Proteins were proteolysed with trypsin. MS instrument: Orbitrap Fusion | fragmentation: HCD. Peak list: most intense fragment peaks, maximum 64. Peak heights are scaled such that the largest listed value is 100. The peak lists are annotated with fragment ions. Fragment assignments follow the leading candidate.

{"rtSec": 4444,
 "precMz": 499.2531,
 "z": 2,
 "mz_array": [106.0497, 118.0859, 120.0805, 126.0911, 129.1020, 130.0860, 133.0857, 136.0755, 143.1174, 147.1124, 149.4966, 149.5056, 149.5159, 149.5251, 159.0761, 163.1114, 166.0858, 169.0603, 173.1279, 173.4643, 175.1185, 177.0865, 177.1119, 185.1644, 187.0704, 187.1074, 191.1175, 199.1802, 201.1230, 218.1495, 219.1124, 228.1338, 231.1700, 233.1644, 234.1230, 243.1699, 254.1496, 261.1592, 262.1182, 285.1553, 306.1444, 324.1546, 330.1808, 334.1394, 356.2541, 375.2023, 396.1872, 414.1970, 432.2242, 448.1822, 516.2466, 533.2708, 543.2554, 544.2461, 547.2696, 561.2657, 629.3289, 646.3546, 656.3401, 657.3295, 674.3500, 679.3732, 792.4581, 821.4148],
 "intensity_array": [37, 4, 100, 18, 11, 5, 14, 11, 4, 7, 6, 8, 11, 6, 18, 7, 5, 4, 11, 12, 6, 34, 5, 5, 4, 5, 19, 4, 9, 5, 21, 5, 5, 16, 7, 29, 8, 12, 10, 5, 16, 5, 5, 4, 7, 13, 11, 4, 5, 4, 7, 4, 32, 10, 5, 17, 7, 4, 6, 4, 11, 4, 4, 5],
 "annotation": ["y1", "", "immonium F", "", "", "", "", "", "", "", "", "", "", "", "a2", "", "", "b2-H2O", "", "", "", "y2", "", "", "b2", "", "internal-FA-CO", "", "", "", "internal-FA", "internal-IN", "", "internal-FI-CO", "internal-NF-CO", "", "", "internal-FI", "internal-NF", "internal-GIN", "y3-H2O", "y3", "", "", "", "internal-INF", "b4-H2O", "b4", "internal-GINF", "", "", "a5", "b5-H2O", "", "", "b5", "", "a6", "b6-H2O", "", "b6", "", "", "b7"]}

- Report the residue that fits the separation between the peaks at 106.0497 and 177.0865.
  Gap: 71.0368 | Match: alanine (A) | Residue mass: 71.0371

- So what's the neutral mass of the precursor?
  By the relation M = (m/z − 1.00728) × 2, M is 996.492 Da.

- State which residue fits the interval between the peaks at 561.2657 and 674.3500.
  The gap is 113.0843, which matches leucine or isoleucine (L/I), residue mass 113.0841.

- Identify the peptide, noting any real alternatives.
  EGINFIFAS (high, 99%)

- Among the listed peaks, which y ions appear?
  y1, y2 and y3.

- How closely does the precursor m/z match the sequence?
  Compared with the calculated m/z (499.2531), the error amounts to 0.0 ppm.

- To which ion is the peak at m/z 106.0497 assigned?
  The identity of the m/z 106.0497 peak is y1: the last residue (S), charge 1+.

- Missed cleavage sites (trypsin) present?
  None.